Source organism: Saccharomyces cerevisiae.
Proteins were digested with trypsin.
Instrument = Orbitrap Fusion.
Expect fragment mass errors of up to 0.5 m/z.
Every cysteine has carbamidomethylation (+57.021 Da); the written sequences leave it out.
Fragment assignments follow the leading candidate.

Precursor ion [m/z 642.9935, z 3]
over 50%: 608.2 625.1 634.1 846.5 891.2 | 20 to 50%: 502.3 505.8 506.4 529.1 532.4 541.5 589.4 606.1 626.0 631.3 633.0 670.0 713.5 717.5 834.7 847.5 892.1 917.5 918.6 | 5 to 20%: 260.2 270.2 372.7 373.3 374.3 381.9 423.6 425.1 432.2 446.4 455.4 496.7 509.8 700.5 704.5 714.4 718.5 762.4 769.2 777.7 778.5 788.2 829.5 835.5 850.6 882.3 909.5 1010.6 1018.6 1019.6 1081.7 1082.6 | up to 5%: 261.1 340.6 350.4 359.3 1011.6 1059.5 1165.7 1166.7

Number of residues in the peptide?
The peptide has 16 residues.

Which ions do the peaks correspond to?
260.2 is y2 | 373.3 is y3 | 502.3 is y4 | 589.4 is y5 | 717.5 is y6 | 359.3 is y6^2 | 846.5 is y7 | 917.5 is y8 | 1018.6 is y9 | 509.8 is y9^2 | 1165.7 is y10 | 270.2 is b2 | 762.4 is b6 | 381.9 is b6^2 | 909.5 is b7 | 455.4 is b7^2 | 1010.6 is b8 | 505.8 is b8^2 | 1081.7 is b9 | 541.5 is b9^2 | 606.1 is b10^2 | 670.0 is b11^2 | 713.5 is b12^2 | 834.7 is b14^2 | 891.2 is b15^2 | 700.5 is y6-NH3 | 532.4 is b9-H2O^2 | 704.5 is b12-H2O^2 | 829.5 is y14^2 or y7-NH3 | 374.3 is y3 13C | 718.5 is y6 13C | 847.5 is y7 13C | 918.6 is y8 13C | 1011.6 is b8 13C | 1019.6 is y9 13C | 1166.7 is y10 13C

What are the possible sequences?
RLPM(+15.99)TM(+15.99)FTAEQSELLK
Confidence: fairly high
Could also be: RLP(+15.99)M(+15.99)TMFTAEQSELLK (very low)